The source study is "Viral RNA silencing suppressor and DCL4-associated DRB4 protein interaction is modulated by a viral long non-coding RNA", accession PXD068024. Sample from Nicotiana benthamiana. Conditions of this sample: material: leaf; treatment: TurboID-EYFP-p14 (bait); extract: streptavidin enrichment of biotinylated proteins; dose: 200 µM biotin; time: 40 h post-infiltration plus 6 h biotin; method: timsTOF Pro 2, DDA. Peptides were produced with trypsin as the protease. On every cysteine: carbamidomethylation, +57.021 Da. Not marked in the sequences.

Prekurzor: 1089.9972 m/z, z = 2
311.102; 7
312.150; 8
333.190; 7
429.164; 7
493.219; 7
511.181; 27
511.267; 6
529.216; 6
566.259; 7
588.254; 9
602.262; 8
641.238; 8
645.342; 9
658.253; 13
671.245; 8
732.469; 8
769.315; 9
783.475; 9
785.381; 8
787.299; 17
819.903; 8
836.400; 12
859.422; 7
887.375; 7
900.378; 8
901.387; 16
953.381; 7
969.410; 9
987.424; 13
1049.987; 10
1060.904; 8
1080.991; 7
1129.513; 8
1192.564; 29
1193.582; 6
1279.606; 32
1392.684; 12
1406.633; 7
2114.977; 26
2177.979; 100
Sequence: YM[Oxidation]EAFELSPEESEDVLFK
Match probability: 90%
Mods: oxidation on M2 | Theoretical neutral mass: 2177.9715 Da | Precursor error: +3.8 ppm | Share of listed intensity explained: 34% | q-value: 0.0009 | Order not shown by the fragments: Y1-M2, E3-A4, P9-K18
Peaks accounted for:
311.10 b2
511.18 b4
658.25 b5
787.30 b6
900.38 b7
969.41 b8-H2O
987.42 b8
1080.99 prec-H2O^2
1192.56 y10
1279.61 y11
1392.68 y12